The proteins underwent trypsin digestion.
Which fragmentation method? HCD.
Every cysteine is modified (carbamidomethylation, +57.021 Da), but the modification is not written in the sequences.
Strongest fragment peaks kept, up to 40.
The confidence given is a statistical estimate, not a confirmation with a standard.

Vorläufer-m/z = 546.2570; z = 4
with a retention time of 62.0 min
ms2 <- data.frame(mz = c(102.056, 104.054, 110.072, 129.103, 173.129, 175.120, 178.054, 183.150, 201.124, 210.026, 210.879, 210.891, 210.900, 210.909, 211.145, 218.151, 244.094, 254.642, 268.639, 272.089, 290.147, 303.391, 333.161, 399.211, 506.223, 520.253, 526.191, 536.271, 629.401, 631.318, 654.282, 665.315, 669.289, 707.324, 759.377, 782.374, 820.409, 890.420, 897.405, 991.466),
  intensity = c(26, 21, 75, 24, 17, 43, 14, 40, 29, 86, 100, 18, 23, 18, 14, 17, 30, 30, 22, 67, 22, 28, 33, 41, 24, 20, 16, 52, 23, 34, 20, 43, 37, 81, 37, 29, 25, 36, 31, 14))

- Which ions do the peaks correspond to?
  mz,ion
175.120,y1 +R
290.147,y2 +D
506.223,y4 +SE
669.289,y5 +Y
782.374,y6 +L
897.405,y7 +D
654.282,y11 2+
399.211,b3 +RNQ
536.271,b4 +H
268.639,b4 2+
665.315,b5 +E
333.161,b5 2+
102.056,immonium E
110.072,immonium H

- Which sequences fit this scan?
  - RNQHEPISADHDLYSEDR [99%]
Probable second peptide in the scan: VTMQNLNDR/2 at m/z 545.77, with b2 201.124, y5 631.318, y6 759.377, y7 890.420, y8 991.466